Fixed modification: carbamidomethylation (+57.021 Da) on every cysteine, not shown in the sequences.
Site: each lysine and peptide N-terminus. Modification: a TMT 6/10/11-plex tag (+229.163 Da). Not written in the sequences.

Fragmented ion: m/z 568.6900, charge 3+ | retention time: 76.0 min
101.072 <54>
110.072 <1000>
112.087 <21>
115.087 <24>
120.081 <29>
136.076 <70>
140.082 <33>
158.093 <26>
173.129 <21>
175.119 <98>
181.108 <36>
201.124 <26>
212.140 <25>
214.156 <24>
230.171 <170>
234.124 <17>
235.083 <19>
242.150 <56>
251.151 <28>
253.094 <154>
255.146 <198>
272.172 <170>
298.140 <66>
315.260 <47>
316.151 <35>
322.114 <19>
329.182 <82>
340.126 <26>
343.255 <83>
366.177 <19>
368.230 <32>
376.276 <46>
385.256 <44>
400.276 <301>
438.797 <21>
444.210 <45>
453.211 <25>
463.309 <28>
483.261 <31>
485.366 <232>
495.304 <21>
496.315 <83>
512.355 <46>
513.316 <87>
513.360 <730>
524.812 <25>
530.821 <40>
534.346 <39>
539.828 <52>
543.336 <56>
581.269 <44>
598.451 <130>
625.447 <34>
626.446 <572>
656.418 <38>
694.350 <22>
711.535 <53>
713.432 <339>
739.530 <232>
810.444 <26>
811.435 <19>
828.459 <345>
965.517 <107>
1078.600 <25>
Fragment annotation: 175.119 is y1 +R; 272.172 is y2 +P; 385.256 is y3 +I; 513.316 is y4 +Q; 713.432 is y6 +SI; 828.459 is y7 +D; 965.517 is y8 +H; 483.261 is y8(2+); 1078.600 is y9 +L; 343.255 is b1 +L; 400.276 is b2 +G; 513.360 is b3 +L; 626.446 is b4 +L; 739.530 is b5 +L; 438.797 is b6(2+) +H; 496.315 is b7(2+) +D; 539.828 is b8(2+) +S; 158.093 is y1-NH3; 255.146 is y2-NH3; 368.230 is y3-NH3; 495.304 is y4-H2O; 810.444 is y7-H2O; 811.435 is y7-NH3; 530.821 is b8-H2O(2+); 315.260 is a1; 485.366 is a3; 598.451 is a4; 711.535 is a5; 173.129 is internal SI-CO; 201.124 is internal SI; 214.156 is internal IQ-CO; 242.150 is internal IQ; 251.151 is internal LH; 253.094 is internal HD; 298.140 is internal DSI-H2O; 316.151 is internal DSI; 322.114 is internal HDS-H2O; 329.182 is internal SIQ; 340.126 is internal HDS; 366.177 is internal LHD; 444.210 is internal DSIQ; 453.211 is internal LHDS; 101.072 is Imm-Q; 110.072 is Imm-H; 112.087 is Imm-R-NH3; 230.171 is intact tag
Rank 1: LGLLLHDSIQIPR
Certainty: probable
PTMs: only the fixed ones
Formula: C75[13C]4H135N20[15N]O20
Mass error: +10.8 ppm
Bond coverage: 12 of 12
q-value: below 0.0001
Protein match: Dystrophin (Dmd, P11531)
Protein positions: 3227-3239
Species: Mus musculus
Neutral mass: 1703.048 Da
Order not fixed by the main ion series: none

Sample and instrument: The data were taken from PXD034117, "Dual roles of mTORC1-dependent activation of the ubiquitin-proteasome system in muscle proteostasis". Species: Mus musculus. Sample conditions: material: skeletal muscle. The digestion used trypsin. Mass spectrometer used: Q Exactive HF.